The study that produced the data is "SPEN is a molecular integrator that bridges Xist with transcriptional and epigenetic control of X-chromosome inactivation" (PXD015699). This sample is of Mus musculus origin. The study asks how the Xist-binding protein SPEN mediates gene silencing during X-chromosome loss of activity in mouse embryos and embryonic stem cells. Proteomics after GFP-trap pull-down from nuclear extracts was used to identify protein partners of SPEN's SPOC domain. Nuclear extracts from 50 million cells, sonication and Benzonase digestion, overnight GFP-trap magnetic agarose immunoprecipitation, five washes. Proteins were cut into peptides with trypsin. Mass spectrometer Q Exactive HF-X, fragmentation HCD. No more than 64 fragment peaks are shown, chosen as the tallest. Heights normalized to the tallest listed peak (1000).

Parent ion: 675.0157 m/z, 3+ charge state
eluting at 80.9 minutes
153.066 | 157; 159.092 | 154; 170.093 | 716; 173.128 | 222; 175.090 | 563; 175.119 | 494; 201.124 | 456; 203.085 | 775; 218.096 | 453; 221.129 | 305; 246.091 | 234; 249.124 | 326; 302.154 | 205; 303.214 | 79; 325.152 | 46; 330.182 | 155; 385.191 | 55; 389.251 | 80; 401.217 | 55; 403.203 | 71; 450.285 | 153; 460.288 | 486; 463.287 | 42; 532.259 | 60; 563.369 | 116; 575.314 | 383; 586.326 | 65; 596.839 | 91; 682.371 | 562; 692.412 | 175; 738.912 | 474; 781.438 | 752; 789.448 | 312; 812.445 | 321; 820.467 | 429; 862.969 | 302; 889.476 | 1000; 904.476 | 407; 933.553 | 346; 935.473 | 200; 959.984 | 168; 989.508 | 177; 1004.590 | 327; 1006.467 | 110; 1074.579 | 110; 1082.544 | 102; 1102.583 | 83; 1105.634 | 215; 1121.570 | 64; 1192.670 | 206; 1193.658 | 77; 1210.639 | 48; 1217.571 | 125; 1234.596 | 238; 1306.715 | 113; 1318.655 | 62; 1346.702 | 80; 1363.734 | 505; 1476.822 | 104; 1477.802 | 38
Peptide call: NMTDFRLAGLDITDATLR 0.99
Precursor error: +2.4 ppm; Cleavages seen: 9 of 17; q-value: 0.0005; Source protein: Lysine-specific demethylase 2A (Kdm2a, P59997); Position in protein: 1039-1056; Taxon: Mus musculus
Ion assignments: y1 at 175.119, y3 at 389.251, y4 at 460.288, y5 at 575.314, y7 at 789.448, y8 at 904.476, y10 at 1074.579, y14²⁺ at 781.438, y16²⁺ at 889.476, b2 at 246.091, b11 at 1234.596, b11-NH3 at 1217.571, a2 at 218.096